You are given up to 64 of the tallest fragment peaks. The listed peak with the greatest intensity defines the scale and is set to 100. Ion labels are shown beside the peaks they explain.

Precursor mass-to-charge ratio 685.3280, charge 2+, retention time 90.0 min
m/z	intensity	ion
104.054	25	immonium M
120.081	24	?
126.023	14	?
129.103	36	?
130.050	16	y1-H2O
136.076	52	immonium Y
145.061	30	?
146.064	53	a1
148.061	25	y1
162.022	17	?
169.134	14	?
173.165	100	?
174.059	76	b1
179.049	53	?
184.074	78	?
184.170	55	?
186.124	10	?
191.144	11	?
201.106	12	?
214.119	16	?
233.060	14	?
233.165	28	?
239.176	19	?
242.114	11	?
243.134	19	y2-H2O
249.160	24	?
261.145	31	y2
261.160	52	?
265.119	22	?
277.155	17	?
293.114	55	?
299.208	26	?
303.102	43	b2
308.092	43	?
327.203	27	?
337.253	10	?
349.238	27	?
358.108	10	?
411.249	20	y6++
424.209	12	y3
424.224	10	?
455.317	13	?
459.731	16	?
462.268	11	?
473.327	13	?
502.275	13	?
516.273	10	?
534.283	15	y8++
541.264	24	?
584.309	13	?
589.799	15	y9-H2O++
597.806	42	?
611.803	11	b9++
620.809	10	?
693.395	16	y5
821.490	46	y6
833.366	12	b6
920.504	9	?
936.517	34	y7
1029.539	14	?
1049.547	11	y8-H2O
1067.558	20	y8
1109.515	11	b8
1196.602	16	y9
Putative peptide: (ac)-MEMDKRIYLE
Reliability: secure
Formula: C59H96N14O19S2
Precursor error: -0.2 ppm
Intensity explained: 36%
Cleavages seen: 9 of 9
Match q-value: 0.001
Protein match: Acidic leucine-rich nuclear phosphoprotein 32 family member A (Anp32a, O35381)
Taxon: Mus musculus
Precursor neutral mass: 1368.641 Da
Stretches of unproven order: none

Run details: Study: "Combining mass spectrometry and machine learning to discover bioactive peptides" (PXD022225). Organism of origin: Mus musculus. The sample: material: liver; strain: C57BL/KS; genotype: Lepr db/+; health: lean control; time: age 15 weeks. No enzymatic digestion preceded the measurement of these peptides. Dissociation method: HCD.